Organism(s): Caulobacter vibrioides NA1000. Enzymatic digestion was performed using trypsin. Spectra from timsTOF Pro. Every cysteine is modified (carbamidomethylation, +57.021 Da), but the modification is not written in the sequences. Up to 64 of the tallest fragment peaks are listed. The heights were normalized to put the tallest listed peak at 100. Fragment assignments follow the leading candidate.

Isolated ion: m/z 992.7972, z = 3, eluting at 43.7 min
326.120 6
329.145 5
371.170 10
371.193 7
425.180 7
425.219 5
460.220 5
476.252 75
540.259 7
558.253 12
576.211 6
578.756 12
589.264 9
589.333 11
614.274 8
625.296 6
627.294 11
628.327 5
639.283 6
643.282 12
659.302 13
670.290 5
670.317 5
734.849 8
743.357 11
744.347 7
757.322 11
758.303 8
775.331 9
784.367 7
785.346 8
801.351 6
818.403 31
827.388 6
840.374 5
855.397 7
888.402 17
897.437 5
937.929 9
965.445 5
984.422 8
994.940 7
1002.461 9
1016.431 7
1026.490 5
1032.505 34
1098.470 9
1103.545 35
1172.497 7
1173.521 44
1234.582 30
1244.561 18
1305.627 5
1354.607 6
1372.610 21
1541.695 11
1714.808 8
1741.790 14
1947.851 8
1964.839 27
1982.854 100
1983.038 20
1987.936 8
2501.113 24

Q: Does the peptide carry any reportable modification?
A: No reportable modification.

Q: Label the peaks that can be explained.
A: 329.145 = internal VDN | 371.170 = internal NGAQ | 371.193 = internal LGEA | 460.220 = b4 | 476.252 = y4 | 589.264 = b5 | 589.333 = y5 | 643.282 = b6-NH3 | 757.322 = b7-H2O | 758.303 = b7-NH3 | 775.331 = b7 | 818.403 = y7 | 888.402 = b8 | 1002.461 = b9 | 1032.505 = y9 | 1098.470 = b10-H2O | 1103.545 = y10 | 1173.521 = b11 | 1234.582 = y11 | 1244.561 = b12 | 1305.627 = y12 | 1354.607 = b13-H2O | 1372.610 = b13 | 1714.808 = y16-H2O | 2501.113 = b24

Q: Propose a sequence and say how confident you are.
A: QMTVEADLNNGAQLGEAMADVDNLPTMK (prob. 99%)

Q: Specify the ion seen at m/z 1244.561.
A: m/z 1244.561 is labelled b12, which refers to the first 12 residues (QMTVEADLNNGA), charge 1+.

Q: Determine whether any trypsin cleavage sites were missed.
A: Missed cleavages: none.